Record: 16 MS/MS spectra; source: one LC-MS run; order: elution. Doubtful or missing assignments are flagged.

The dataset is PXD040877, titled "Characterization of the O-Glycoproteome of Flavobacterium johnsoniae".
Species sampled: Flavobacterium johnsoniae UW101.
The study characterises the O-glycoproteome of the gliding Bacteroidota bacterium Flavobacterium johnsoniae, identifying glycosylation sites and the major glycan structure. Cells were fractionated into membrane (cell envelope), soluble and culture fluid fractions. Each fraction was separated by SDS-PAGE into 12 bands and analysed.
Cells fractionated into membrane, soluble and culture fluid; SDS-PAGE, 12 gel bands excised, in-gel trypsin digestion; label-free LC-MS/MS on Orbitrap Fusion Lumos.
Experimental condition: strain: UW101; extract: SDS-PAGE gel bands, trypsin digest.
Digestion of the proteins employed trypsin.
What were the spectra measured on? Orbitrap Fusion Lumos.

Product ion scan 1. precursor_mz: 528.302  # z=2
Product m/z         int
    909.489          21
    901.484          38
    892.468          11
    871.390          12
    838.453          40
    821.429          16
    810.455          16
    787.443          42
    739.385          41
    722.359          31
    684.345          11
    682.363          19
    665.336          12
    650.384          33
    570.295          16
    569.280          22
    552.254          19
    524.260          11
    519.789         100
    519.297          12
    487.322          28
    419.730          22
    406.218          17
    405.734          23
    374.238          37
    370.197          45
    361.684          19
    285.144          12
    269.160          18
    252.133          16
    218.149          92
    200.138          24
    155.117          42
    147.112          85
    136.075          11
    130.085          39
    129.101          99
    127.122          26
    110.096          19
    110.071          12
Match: [Delta:H(2)C(2)]-KNHYIGVAK (prob. 0.90)
Modifications: an acetaldehyde adduct on the N-terminus | Intensity explained: 92% | Backbone bonds with an ion: 8 of 8 | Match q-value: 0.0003 | Order taken from the database: none
Fragment ions: 110.071 -> imm H, 127.122 -> a1, 129.101 -> y1-H2O, 130.085 -> y1-NH3, 136.075 -> imm Y, 147.112 -> y1, 155.117 -> b1, 200.138 -> y2-H2O, 218.149 -> y2, 252.133 -> b2-NH3, 269.160 -> b2, 285.144 -> b4++, 361.684 -> b6-NH3++, 370.197 -> b6++, 374.238 -> y4, 406.218 -> b3, 419.730 -> b7++, 487.322 -> y5, 519.297 -> parent-H2O++, 519.789 -> parent-NH3++, 552.254 -> b4-NH3, 569.280 -> b4, 650.384 -> y6, 665.336 -> b5-NH3, 682.363 -> b5, 722.359 -> b6-NH3, 739.385 -> b6, 787.443 -> y7, 810.455 -> a7, 821.429 -> b7-NH3, 838.453 -> b7, 892.468 -> b8-NH3, 901.484 -> y8, 909.489 -> b8

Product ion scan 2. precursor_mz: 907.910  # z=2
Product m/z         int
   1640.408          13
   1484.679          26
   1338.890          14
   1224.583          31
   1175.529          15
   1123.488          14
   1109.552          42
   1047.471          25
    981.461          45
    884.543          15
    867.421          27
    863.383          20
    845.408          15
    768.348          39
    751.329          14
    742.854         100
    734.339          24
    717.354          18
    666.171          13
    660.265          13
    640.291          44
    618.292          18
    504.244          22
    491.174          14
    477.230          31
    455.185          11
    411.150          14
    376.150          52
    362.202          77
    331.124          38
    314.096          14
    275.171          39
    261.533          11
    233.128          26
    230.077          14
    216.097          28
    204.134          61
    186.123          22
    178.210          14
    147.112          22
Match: TNDP[Oxidation]FDKNVQYDSAGK (prob. 0.70)
Fragment ions: 147.112 -> y1, 186.123 -> y2-H2O, 204.134 -> y2, 216.097 -> b2, 230.077 -> int(ND), 275.171 -> y3, 314.096 -> b3-NH3, 331.124 -> b3, 362.202 -> y4, 376.150 -> int(DP[Oxidation]F), 477.230 -> y5, 491.174 -> int(DP[Oxidation]FD), 504.244 -> int(P[Oxidation]FDK), 640.291 -> y6, 717.354 -> int(P[Oxidation]FDKNV), 734.339 -> y13-NH3++, 742.854 -> y13++, 751.329 -> y7-NH3, 768.348 -> y7, 867.421 -> y8, 981.461 -> y9, 1047.471 -> b9, 1109.552 -> y10, 1175.529 -> b10, 1224.583 -> y11

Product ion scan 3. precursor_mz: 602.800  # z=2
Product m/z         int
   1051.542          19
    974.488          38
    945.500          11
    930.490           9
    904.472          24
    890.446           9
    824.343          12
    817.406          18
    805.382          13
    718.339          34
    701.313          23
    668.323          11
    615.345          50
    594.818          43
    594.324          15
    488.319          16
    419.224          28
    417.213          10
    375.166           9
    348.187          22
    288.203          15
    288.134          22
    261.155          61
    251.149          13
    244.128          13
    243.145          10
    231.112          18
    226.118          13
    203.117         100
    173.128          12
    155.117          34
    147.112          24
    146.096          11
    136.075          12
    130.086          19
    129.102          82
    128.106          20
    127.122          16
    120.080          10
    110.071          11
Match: [Delta:H(2)C(2)]-GFGSSQPVASNK (prob. 0.85)
Modifications: an acetaldehyde adduct on the N-terminus | Intensity explained: 56% | Backbone bonds with an ion: 8 of 11 | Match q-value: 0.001 | Order taken from the database: G1-F2, S5-Q6, P7-V8
Fragment ions: 120.080 -> imm F, 129.102 -> y1-H2O, 130.086 -> y1-NH3, 147.112 -> y1, 203.117 -> a2, 226.118 -> int(QP), 231.112 -> b2, 243.145 -> y2-H2O, 244.128 -> y2-NH3, 261.155 -> y2, 288.134 -> b3, 348.187 -> y3, 375.166 -> b4, 419.224 -> y4, 615.345 -> y6, 974.488 -> y10

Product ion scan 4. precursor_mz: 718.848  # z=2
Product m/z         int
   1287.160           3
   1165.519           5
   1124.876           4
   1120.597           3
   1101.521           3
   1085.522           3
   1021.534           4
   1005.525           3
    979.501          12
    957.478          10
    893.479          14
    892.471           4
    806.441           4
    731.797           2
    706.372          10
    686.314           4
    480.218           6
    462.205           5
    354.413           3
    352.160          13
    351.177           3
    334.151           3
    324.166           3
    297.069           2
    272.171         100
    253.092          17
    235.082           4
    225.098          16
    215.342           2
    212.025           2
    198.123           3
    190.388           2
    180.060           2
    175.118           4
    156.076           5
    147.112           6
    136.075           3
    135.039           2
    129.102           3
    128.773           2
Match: N[Deamidated]HVQPIGM[Oxidation]GVDPR (prob. 0.70)
Fragment ions: 175.118 -> y1, 225.098 -> a2, 235.082 -> b2-H2O, 253.092 -> b2, 272.171 -> y2, 324.166 -> a3, 334.151 -> b3-H2O, 352.160 -> b3, 462.205 -> b4-H2O, 480.218 -> b4, 893.479 -> y9-CH4SO, 957.478 -> y9, 1021.534 -> y10-CH4SO, 1101.521 -> b11-CH4SO, 1165.519 -> b11

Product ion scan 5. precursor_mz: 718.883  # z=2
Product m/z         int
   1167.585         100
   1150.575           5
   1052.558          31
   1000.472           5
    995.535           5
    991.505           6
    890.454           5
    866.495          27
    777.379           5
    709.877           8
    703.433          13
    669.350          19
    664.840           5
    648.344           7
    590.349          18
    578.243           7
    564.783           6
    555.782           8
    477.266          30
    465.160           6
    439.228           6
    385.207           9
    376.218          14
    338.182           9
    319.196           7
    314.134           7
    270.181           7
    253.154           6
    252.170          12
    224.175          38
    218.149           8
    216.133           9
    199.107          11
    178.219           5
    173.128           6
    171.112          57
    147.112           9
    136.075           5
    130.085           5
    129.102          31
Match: [Acetyl]-VKDGEYLITGTAK (prob. 0.75); VK[Acetyl]DGEYLITGTAK (prob. 0.15)
Too few site-determining ions to place the modification firmly.
Fragment ions (top candidate): 129.102 -> y1-H2O, 130.085 -> y1-NH3, 136.075 -> imm Y, 147.112 -> y1, 218.149 -> y2, 252.170 -> b2-H2O, 253.154 -> b2-NH3, 270.181 -> b2, 319.196 -> y3, 376.218 -> y4, 385.207 -> b3, 465.160 -> int(DGEY), 477.266 -> y5, 590.349 -> y6, 648.344 -> y12++, 703.433 -> y7, 709.877 -> parent-H2O++, 866.495 -> y8, 995.535 -> y9, 1052.558 -> y10, 1167.585 -> y11

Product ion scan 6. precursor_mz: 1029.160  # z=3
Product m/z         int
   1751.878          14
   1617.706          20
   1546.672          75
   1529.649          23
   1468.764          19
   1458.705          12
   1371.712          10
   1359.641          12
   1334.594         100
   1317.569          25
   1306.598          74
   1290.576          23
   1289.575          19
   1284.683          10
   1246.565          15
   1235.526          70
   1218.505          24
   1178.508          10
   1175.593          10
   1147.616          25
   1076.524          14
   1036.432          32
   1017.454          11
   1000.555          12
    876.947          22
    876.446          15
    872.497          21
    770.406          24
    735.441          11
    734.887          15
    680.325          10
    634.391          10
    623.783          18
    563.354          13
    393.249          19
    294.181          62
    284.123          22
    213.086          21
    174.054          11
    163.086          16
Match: W[Trp->Kynurenin]SVSGDREDAAGVPDAPSHFQHTAGLVFK (prob. 0.85)
Modifications: oxidation to kynurenine on W1 | Intensity explained: 86% | Backbone bonds with an ion: 17 of 28 | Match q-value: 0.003 | Order taken from the database: W1-D9, P14-D15, F28-K29
Fragment ions: 163.086 -> a1, 213.086 -> int(PD), 284.123 -> int(PDA), 294.181 -> y2, 393.249 -> y3, 563.354 -> y5, 634.391 -> y6, 734.887 -> y13++, 735.441 -> y7, 770.406 -> y14++, 872.497 -> y8, 876.446 -> y16++, 876.947 -> y16++ M+1, 1000.555 -> y9, 1036.432 -> b9, 1147.616 -> y10, 1178.508 -> b11, 1218.505 -> b12-NH3, 1235.526 -> b12, 1284.683 -> y11, 1290.576 -> b25++, 1306.598 -> a13, 1317.569 -> b13-NH3, 1334.594 -> b13, 1371.712 -> y12, 1468.764 -> y13, 1529.649 -> b15-NH3, 1546.672 -> b15, 1617.706 -> b16, 1751.878 -> y16

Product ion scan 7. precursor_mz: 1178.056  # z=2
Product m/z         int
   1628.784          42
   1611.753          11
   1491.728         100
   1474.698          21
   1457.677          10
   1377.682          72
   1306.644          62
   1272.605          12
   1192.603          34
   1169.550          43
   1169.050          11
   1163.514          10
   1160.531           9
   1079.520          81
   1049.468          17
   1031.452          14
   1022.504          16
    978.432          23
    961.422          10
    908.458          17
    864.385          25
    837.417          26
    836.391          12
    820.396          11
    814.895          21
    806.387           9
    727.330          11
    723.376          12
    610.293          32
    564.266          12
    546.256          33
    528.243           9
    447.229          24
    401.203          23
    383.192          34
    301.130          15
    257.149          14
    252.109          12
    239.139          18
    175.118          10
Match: [Acetyl]-LTGSYYHNANLGNANIYSANR (prob. 0.90)
Modifications: acetylation on the N-terminus | Intensity explained: 95% | Backbone bonds with an ion: 16 of 20 | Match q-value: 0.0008 | Order taken from the database: L1-T2, G3-S4, S18-N20
Fragment ions: 175.118 -> y1, 239.139 -> b2-H2O, 252.109 -> int(HN), 257.149 -> b2, 301.130 -> int(YH), 383.192 -> b4-H2O, 401.203 -> b4, 447.229 -> y4, 546.256 -> b5-H2O, 564.266 -> b5, 610.293 -> y5, 723.376 -> y6, 727.330 -> b6, 806.387 -> y15-NH3++, 814.895 -> y15++, 820.396 -> y7-NH3, 836.391 -> a7, 837.417 -> y7, 864.385 -> b7, 908.458 -> y8, 978.432 -> b8, 1022.504 -> y9, 1031.452 -> b9-H2O, 1049.468 -> b9, 1079.520 -> y10, 1163.514 -> b10, 1169.050 -> parent-H2O++, 1169.550 -> parent-NH3++, 1192.603 -> y11, 1306.644 -> y12, 1377.682 -> y13, 1474.698 -> y14-NH3, 1491.728 -> y14, 1611.753 -> y15-NH3, 1628.784 -> y15

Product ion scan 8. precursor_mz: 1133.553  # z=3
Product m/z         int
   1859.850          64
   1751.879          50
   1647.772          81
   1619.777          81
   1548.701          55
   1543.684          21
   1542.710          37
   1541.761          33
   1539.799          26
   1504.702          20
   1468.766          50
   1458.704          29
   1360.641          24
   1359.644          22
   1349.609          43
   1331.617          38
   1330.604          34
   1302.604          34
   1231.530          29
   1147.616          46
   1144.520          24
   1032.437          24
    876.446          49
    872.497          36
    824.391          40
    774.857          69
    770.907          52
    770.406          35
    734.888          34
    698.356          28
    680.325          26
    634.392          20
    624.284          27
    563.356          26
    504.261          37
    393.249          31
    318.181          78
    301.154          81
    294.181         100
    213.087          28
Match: [Delta:H(2)C(2)]-YKWSVSGDREDAAGVPDAPSHFQHTAGLVFK (prob. 0.40)
Fragment ions: 213.087 -> int(PD), 294.181 -> y2, 301.154 -> b2-NH3, 318.181 -> b2, 393.249 -> y3, 504.261 -> b3, 563.356 -> y5, 634.392 -> y6, 734.888 -> y13++, 770.406 -> y14++, 770.907 -> y14++ M+1, 774.857 -> b14++, 824.391 -> b15++, 872.497 -> y8, 876.446 -> y16++, 1147.616 -> y10, 1349.609 -> b11, 1468.766 -> y13, 1539.799 -> y14, 1548.701 -> b14, 1619.777 -> a15, 1647.772 -> b15, 1751.879 -> y16, 1859.850 -> b17

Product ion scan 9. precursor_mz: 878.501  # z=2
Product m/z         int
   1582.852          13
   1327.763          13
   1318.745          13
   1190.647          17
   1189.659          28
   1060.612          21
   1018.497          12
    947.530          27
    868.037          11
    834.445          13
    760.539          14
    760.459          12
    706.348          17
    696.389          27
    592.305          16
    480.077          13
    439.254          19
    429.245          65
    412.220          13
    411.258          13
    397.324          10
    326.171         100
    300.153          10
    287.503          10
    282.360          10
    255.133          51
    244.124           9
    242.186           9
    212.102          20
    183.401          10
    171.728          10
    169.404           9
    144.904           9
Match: [Delta:H(2)C(2)]-LDAIKEILKNYPNAK (prob. 0.90)
Modifications: an acetaldehyde adduct on the N-terminus | Intensity explained: 72% | Backbone bonds with an ion: 10 of 14 | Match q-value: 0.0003 | Order taken from the database: L1-D2, P12-K15
Fragment ions: 212.102 -> int(PN), 242.186 -> int(IK), 255.133 -> b2, 300.153 -> int(DAI), 326.171 -> b3, 411.258 -> a4, 412.220 -> y4-NH3, 429.245 -> y4, 439.254 -> b4, 592.305 -> y5, 696.389 -> b6, 706.348 -> y6, 834.445 -> y7, 947.530 -> y8, 1060.612 -> y9, 1189.659 -> y10, 1327.763 -> b11

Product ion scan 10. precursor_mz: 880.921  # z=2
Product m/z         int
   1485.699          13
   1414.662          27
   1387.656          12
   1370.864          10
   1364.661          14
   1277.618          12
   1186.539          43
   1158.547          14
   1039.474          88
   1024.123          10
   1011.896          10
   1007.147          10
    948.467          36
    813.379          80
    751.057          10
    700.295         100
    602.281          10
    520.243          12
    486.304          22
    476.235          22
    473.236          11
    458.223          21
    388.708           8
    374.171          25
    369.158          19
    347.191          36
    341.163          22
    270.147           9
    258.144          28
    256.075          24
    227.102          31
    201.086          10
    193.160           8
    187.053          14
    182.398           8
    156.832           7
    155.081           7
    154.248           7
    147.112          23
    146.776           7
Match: none found

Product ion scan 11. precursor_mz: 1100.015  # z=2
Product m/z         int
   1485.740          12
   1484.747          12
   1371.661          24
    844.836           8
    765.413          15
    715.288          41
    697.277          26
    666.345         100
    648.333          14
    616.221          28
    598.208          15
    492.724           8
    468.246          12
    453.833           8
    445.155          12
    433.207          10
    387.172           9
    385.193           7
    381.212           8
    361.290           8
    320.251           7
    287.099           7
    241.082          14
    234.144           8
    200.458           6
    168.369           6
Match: [Acetyl]-TDADGNVISTTTTDVPTSFSK (prob. 0.40)
Fragment ions: 234.144 -> y2, 241.082 -> b2-H2O, 287.099 -> int(DGN), 381.212 -> y3, 433.207 -> int(PTSF), 445.155 -> b4, 468.246 -> y4, 598.208 -> b6-H2O, 616.221 -> b6, 648.333 -> y6-H2O, 666.345 -> y6, 697.277 -> b7-H2O, 715.288 -> b7, 765.413 -> y7, 1371.661 -> y13, 1484.747 -> y14, 1485.740 -> y14 M+1

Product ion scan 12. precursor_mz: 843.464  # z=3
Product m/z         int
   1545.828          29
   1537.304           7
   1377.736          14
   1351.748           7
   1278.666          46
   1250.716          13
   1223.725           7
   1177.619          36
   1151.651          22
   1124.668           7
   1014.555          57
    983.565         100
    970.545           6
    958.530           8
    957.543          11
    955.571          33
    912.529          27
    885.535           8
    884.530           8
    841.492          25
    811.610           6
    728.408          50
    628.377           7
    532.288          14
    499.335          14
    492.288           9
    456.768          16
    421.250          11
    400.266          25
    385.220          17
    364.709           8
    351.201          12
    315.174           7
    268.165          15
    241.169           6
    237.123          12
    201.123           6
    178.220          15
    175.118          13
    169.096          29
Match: unknown

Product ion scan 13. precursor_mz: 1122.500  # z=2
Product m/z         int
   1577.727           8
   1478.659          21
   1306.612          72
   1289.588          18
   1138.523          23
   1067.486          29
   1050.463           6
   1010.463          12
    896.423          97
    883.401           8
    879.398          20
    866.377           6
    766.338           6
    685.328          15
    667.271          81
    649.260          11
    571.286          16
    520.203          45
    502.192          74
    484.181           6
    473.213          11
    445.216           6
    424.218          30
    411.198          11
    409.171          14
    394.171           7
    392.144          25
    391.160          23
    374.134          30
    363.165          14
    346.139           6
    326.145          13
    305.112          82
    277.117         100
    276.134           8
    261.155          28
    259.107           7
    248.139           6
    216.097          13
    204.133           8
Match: [Delta:H(2)C(2)]-DYSQFVGDPAAGNPNNFYGGK (prob. 0.90)
Modifications: an acetaldehyde adduct on the N-terminus | Intensity explained: 92% | Backbone bonds with an ion: 15 of 20 | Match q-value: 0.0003 | Order taken from the database: D1-Y2, G7-D8, P9-A10, P14-N15, G20-K21
Fragment ions: 204.133 -> y2, 216.097 -> int(SQ), 248.139 -> int(QF-CO), 261.155 -> y3, 276.134 -> int(QF), 277.117 -> a2, 305.112 -> b2, 326.145 -> int(NPN), 363.165 -> int(SQF), 374.134 -> b3-H2O, 392.144 -> b3, 411.198 -> int(PAAGN), 424.218 -> y4, 473.213 -> int(PNNF), 502.192 -> b4-H2O, 520.203 -> b4, 571.286 -> y5, 649.260 -> b5-H2O, 667.271 -> b5, 685.328 -> y6, 766.338 -> b6, 879.398 -> y8-NH3, 896.423 -> y8, 1010.463 -> y9, 1050.463 -> y10-NH3, 1067.486 -> y10, 1138.523 -> y11, 1289.588 -> y13-NH3, 1306.612 -> y13, 1478.659 -> y15, 1577.727 -> y16

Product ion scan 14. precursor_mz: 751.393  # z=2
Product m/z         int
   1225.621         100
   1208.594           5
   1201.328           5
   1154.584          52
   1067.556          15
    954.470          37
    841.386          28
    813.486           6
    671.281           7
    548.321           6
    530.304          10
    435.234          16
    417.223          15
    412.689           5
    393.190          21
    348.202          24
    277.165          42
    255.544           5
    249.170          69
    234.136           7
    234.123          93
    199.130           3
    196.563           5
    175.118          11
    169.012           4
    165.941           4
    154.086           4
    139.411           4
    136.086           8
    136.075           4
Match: [Delta:H(2)C(2)]-IHASILGLYDSMR (prob. 0.90)
Modifications: an acetaldehyde adduct on the N-terminus | Intensity explained: 75% | Backbone bonds with an ion: 8 of 12 | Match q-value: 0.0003 | Order taken from the database: I1-H2, G7-L8, Y9-D10, S11-M12
Fragment ions: 136.075 -> imm Y, 175.118 -> y1, 249.170 -> a2, 277.165 -> b2, 348.202 -> b3, 393.190 -> y3, 417.223 -> b4-H2O, 435.234 -> b4, 530.304 -> b5-H2O, 548.321 -> b5, 671.281 -> y5, 841.386 -> y7, 954.470 -> y8, 1067.556 -> y9, 1154.584 -> y10, 1208.594 -> y11-NH3, 1225.621 -> y11

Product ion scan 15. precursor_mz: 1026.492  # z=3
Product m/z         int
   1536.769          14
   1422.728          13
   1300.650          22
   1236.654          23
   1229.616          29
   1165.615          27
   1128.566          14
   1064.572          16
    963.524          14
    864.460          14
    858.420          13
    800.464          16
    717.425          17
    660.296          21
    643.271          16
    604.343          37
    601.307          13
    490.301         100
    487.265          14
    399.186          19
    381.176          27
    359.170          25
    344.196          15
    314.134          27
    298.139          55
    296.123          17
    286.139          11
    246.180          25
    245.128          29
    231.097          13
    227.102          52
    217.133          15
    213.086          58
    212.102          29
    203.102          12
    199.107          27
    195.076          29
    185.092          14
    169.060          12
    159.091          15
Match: [Acetyl]-TSTPEATFNPNFKNWATTYM[Oxidation]INPFVK (prob. 0.40)
Fragment ions: 159.091 -> imm W, 203.102 -> a2, 213.086 -> b2-H2O, 231.097 -> b2, 246.180 -> y2, 286.139 -> int(STP), 298.139 -> int(PEA), 314.134 -> b3-H2O, 344.196 -> int(PFV), 359.170 -> int(FNP), 399.186 -> int(TPEA), 487.265 -> int(PNFK), 490.301 -> y4, 601.307 -> int(PNFKN), 604.343 -> y5, 660.296 -> int(PEATFN), 717.425 -> y6, 800.464 -> y7-CH4SO, 864.460 -> y7, 963.524 -> y8-CH4SO, 1064.572 -> y9-CH4SO, 1128.566 -> y9, 1165.615 -> y10-CH4SO, 1229.616 -> y10, 1236.654 -> y11-CH4SO, 1300.650 -> y11, 1422.728 -> y12-CH4SO, 1536.769 -> y13-CH4SO

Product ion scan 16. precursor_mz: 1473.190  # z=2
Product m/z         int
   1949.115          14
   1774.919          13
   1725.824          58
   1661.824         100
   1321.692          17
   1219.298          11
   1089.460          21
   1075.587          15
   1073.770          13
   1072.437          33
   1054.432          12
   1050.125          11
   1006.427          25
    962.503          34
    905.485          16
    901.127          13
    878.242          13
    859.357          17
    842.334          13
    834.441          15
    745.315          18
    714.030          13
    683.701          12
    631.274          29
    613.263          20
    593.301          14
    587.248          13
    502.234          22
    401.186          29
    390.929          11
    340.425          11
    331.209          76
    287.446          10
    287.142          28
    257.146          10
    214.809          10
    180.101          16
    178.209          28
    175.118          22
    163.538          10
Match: [Acetyl]-LMNTENNFTLPGADM[Oxidation]YLGAQLFDGVR (prob. 0.65); [Acetyl]-LMNTENNFTLP[Oxidation]GADMYLGAQLFDGVR (prob. 0.25)
Too few site-determining ions to place the modification firmly.
Fragment ions (top candidate): 175.118 -> y1, 287.142 -> b2, 331.209 -> y3, 401.186 -> b3, 502.234 -> b4, 593.301 -> y5, 613.263 -> b5-H2O, 631.274 -> b5, 745.315 -> b6, 834.441 -> y7, 842.334 -> b7-NH3, 859.357 -> b7, 905.485 -> y8, 962.503 -> y9, 1006.427 -> b8, 1075.587 -> y10, 1089.460 -> b9-H2O, 1321.692 -> y12-CH4SO, 1661.824 -> y16-CH4SO, 1725.824 -> y16, 1774.919 -> y17-CH4SO